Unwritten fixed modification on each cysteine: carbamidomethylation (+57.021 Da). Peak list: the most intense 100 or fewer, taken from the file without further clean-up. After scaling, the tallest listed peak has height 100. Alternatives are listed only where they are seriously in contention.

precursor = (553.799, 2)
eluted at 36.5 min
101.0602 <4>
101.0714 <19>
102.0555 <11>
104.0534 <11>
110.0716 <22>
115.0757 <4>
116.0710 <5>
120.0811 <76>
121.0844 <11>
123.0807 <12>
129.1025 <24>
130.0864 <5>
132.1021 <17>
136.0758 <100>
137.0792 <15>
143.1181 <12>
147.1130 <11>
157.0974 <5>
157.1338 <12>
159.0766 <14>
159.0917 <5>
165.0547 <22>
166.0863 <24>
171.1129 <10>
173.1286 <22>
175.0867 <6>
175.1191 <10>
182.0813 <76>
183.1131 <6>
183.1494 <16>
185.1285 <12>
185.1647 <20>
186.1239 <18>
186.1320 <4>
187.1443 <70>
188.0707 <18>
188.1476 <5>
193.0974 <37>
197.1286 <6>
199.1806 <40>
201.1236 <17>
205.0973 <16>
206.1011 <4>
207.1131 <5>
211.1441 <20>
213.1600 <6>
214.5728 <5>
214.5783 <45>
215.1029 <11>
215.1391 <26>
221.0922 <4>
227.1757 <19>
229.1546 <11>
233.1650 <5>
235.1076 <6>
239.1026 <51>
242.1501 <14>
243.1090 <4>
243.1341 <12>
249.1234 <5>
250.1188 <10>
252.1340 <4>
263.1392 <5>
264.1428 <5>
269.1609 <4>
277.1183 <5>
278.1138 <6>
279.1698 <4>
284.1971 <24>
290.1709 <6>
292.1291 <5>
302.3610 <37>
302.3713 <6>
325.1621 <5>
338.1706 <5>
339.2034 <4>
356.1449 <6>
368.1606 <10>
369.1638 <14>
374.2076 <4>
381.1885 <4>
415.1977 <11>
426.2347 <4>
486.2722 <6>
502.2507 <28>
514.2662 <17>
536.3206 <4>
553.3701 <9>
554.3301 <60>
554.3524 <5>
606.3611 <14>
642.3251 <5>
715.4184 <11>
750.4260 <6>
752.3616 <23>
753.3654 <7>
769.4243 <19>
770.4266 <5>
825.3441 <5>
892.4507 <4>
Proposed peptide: LIGAPPGYVGY [secure, 99%]
PTMs: none
Theoretical neutral mass: 1105.5808 Da
Intensity explained: 30%
Bonds covered: 7 of 10
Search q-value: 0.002
Precursor neutral mass: 1105.583 Da
Specificity: one end was not made by the enzyme
Residues the ladder does not order: P5-G7
Peak labels: 136.0758 [Y immonium], 182.0813 [y1+], 239.1026 [y2+], 199.1806 [a2+], 284.1971 [b3+], 752.3616 [y7+], 769.4243 [b8+], 227.1757 [b2+], 514.2662 [int(PPGYV)], 137.0792 [Y immonium iso1], 242.1501 [int(IGA)], 606.3611 [b7+], 415.1977 [int(PPGY)], 753.3654 [y7+ iso1], 770.4266 [b8+ iso1], 338.1706 [y3+], 252.1340 [int(PPG)], 339.2034 [int(IGAP)], 221.0922 [y2-H2O+]

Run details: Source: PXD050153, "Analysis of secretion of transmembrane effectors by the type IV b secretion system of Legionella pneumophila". Species sampled: Legionella pneumophila. Protease used: trypsin. Instrument: Q Exactive, HCD.